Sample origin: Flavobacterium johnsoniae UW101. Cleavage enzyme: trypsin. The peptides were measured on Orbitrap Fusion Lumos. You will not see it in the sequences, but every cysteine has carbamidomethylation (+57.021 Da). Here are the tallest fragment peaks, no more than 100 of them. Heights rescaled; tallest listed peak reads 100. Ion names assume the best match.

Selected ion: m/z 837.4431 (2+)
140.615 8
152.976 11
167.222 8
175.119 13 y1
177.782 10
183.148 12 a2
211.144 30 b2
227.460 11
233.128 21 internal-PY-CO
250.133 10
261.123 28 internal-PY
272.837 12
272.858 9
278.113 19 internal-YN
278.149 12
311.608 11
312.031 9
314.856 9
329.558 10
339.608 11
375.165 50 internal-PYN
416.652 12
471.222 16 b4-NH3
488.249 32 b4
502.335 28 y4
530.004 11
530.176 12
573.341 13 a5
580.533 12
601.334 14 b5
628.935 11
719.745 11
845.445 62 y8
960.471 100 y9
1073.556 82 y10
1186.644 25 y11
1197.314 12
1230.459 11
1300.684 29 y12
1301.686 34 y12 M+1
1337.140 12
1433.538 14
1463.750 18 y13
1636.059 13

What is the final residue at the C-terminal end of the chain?
Arginine [R].

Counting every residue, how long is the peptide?
15 residues long.

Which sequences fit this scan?
LPYNLIDGNGDTLIR, 99%

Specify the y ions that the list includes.
y1, y4, y8, y9, y10, y11, y12 and y13.

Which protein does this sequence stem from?
Peptidase family U32 (Fjoh_1744, A5FJ37), residues 195 to 209.